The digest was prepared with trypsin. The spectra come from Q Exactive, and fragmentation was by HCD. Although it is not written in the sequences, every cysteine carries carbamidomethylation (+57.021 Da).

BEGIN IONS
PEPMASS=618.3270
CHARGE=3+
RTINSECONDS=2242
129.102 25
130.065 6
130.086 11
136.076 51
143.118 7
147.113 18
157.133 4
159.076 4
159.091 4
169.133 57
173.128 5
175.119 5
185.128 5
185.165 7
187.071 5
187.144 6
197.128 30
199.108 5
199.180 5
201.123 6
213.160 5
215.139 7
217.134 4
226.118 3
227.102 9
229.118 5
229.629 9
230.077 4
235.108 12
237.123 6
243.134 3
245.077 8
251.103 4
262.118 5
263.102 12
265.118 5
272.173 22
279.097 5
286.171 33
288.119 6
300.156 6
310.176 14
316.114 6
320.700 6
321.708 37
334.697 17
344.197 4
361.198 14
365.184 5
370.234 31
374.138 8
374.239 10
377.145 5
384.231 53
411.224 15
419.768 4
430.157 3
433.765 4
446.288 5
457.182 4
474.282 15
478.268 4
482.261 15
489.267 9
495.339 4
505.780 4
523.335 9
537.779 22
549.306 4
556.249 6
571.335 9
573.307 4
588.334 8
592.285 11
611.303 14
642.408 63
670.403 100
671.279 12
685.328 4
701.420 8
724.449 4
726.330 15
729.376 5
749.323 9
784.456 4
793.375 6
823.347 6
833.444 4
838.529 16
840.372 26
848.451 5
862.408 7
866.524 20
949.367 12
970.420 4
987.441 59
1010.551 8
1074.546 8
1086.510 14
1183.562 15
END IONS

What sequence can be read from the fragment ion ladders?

A neutral mass of 1851.959 Da follows from the precursor at m/z 618.3270 with charge 3+.

The y series is read from the C-terminus and starts from water plus a proton (19.018):
y1 147.113: +128.095 = K
y2 310.176: +163.063 = Y
y3 411.224: +101.048 = T
y4 482.261: +71.037 = A
y5 611.303: +129.042 = E
y6 726.330: +115.027 = D
y7 840.372: +114.042 = N
y8 987.441: +147.069 = F
y9 1086.510: +99.069 = V
y10 1183.562: +97.052 = P
From the final y ion to the full peptide (MH+): 669.40 = an unread stretch

Reading the b ions from the N-terminus, with a proton (1.007) as the start:
b? 361.198: +360.191 = an unread stretch
b? 474.282: +113.084 = L/I
b? 571.335: +97.053 = P
b? 670.403: +99.068 = V
b? 866.524: +196.121 = a gap that could be P + V

That gives (360.191 Da)LPVPVFNDEATYK; these steps do not settle the rest. L = Leu or Ile.

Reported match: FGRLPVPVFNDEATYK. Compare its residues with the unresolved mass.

FGR accounts for the 360.191 gap (calc. 360.191).
Peptide mass: 1851.952 Da (calculated).

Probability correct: 99%
Peaks accounted for: y1-H2O (129.102); y1-NH3 (130.086); immonium Y (136.076); y1 (147.113); PV-CO internal (169.133); PV internal (197.128); ND internal (230.077); TY-CO internal (237.123); DE internal (245.077); FN internal (262.118); TY internal (265.118); b5++ (286.171); y2 (310.176); DEA internal (316.114); PVF internal (344.197); b3 (361.198); FND internal (377.145); b7++ (384.231); y3 (411.224); NDEA internal (430.157); b8++ (433.765); a4 (446.288); b4 (474.282); y4 (482.261); b5 (571.335); y10++ (592.285); y5 (611.303); a6 (642.408); b6 (670.403); y6 (726.330); y7-NH3 (823.347); a8 (838.529); y7 (840.372); b8 (866.524); y8-NH3 (970.420); y8 (987.441); y9 (1086.510); y10 (1183.562)